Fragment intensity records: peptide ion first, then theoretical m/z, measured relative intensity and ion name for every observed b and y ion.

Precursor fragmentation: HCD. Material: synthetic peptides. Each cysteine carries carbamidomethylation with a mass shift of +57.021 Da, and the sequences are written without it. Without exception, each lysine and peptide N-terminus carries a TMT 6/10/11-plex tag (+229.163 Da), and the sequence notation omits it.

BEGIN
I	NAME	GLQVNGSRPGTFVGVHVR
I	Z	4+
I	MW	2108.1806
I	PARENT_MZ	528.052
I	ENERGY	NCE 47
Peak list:
567.336 (1000) "y5+", 400.276 (987) "b2+", 528.334 (912) "b3+", 175.119 (810) "y1+", 287.192 (684) "b1+", 411.246 (544) "y3+", 274.187 (430) "y2+", 206.127 (291) "y3++",
666.405 (240) "y6+", 521.304 (203) "b8++", 627.403 (190) "b4+", 510.315 (152) "y4+", 1068.595 (152) "y10+", 648.865 (127) "b11++", 612.852 (114) "y11++", 741.446 (89) "b5+",
722.399 (76) "b12++", 885.499 (76) "b7+", 284.172 (63) "y5++", 598.341 (63) "b10++", 684.878 (51) "y13++", 798.467 (51) "b6+", 813.473 (51) "y7+", 255.661 (38) "y4++",
741.900 (38) "y14++", 971.542 (38) "y9+", 800.444 (25) "b14++"
END

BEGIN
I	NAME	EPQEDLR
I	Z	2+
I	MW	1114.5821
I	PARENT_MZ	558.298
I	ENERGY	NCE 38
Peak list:
288.203 (1000) "y2+", 828.394 (420) "b5+", 359.213 (320) "b1+", 175.119 (190) "y1+", 757.384 (150) "y6+", 584.324 (50) "b3+", 713.367 (50) "b4+", 403.230 (30) "y3+",
456.266 (20) "b2+", 941.478 (20) "b6+"
END

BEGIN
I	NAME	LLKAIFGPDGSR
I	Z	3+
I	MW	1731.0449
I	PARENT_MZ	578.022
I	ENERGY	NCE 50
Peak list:
319.172 (1000) "y3+", 175.119 (490) "y1+", 343.254 (430) "b1+", 407.302 (260) "b3++", 442.820 (230) "b4++", 456.338 (220) "b2+", 434.199 (150) "y4+", 499.362 (110) "b5++",
813.596 (60) "b3+", 262.151 (40) "y2+", 531.252 (40) "y5+", 735.342 (40) "y7+", 588.274 (30) "y6+", 572.897 (20) "b6++", 848.426 (20) "y8+", 884.633 (20) "b4+",
919.463 (20) "y9+", 266.130 (10) "y5++", 601.407 (10) "b7++"
END

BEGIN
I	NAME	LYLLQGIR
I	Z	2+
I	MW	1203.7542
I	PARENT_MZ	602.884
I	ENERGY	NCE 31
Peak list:
343.254 (1000) "b1+", 175.119 (910) "y1+", 862.515 (800) "y7+", 917.566 (690) "b6+", 619.402 (650) "b3+", 732.486 (600) "b4+", 860.544 (400) "b5+", 506.318 (390) "b2+",
1030.650 (280) "b7+", 699.451 (270) "y6+", 586.367 (240) "y5+", 473.283 (100) "y4+", 288.203 (30) "y2+"
END

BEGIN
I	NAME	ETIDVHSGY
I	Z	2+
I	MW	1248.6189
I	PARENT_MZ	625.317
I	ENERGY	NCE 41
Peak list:
688.371 (1000) "b4+", 787.440 (160) "b5+", 460.260 (90) "b2+", 359.213 (60) "b1+", 573.345 (60) "b3+", 182.081 (30) "y1+", 463.194 (20) "y4+", 239.103 (10) "y2+",
462.753 (10) "b6++"
END

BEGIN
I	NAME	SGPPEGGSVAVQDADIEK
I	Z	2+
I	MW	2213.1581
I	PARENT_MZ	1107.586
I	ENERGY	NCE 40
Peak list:
376.276 (1000) "y1+", 374.224 (960) "b2+", 618.402 (840) "y3+", 317.202 (660) "b1+", 505.318 (560) "y2+", 898.447 (530) "b8+", 1068.552 (530) "b10+", 804.466 (520) "y5+",
697.372 (410) "b5+", 997.515 (370) "b9+", 471.276 (290) "b3+", 733.429 (210) "y4+", 811.415 (210) "b7+", 919.493 (210) "y6+", 1047.552 (210) "y7+", 1217.657 (200) "y9+",
1167.621 (190) "b11+", 754.393 (180) "b6+", 1410.706 (180) "b13+", 1146.620 (170) "y8+", 1596.770 (170) "b15+", 1517.801 (80) "y13+", 1295.679 (50) "b12+", 920.978 (40) "y16++",
1403.758 (40) "y11+", 1460.779 (40) "y12+", 1743.896 (40) "y15+", 1316.726 (30) "y10+", 1481.743 (30) "b14+", 1840.949 (30) "y16+"
END

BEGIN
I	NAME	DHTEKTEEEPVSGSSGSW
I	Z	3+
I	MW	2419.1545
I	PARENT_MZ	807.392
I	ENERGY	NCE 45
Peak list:
205.097 (1000) "y1+", 345.197 (800) "b1+", 714.872 (400) "b8++", 292.129 (390) "y2+", 779.393 (380) "b9++", 650.351 (360) "b7++", 482.256 (300) "b2+", 535.306 (210) "b5++",
827.920 (170) "b10++", 712.346 (140) "b4+", 585.830 (120) "b6++", 583.304 (100) "b3+", 241.632 (80) "b2++", 356.677 (40) "b4++", 877.454 (20) "b11++", 349.151 (10) "y3+",
1069.604 (10) "b5+", 1299.694 (10) "b7+", 1428.737 (10) "b8+", 1557.780 (10) "b9+"
END